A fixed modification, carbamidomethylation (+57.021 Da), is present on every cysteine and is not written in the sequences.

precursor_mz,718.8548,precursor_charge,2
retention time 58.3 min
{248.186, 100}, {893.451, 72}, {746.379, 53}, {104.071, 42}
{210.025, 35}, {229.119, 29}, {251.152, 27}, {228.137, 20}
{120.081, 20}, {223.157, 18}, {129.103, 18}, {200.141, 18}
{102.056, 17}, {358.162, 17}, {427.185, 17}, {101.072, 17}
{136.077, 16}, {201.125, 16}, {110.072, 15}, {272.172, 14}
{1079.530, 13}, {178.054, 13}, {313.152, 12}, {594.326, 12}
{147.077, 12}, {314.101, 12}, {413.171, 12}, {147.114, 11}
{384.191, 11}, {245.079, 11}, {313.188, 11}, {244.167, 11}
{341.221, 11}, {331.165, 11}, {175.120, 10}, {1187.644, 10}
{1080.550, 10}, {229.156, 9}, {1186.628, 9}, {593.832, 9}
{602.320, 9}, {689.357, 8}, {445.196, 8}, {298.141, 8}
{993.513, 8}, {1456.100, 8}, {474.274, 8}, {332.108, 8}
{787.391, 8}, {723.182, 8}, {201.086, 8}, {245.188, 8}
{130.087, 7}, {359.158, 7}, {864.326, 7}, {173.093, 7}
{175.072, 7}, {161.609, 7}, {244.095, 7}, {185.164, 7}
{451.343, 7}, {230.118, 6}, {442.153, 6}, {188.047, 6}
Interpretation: LDESVFGSGATTPR
Estimated confidence: firm
Mods: none | Elemental formula: C61H97N17O23 | Mass error: +0.5 ppm | Explained intensity: 35%
What each peak is: 175.120 = y1; 272.172 = y2; 474.274 = y4; 602.320 = y6; 689.357 = y7; 746.379 = y8; 893.451 = y9; 1079.530 = y11; 229.119 = b2; 358.162 = b3; 445.196 = b4; 427.185 = b4-H2O; 201.125 = a2; 314.101 = internal DES-H2O; 331.165 = internal GATT; 332.108 = internal DES; 102.056 = imm. E; 120.081 = imm. F

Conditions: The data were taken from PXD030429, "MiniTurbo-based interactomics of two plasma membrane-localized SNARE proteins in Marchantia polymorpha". Source species: Marchantia polymorpha. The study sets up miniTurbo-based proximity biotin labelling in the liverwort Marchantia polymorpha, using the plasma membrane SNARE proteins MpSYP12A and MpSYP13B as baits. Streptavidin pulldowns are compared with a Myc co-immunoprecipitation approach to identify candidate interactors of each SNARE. Digestion was done with trypsin. Spectra were acquired by HCD fragmentation; the instrument was Q Exactive.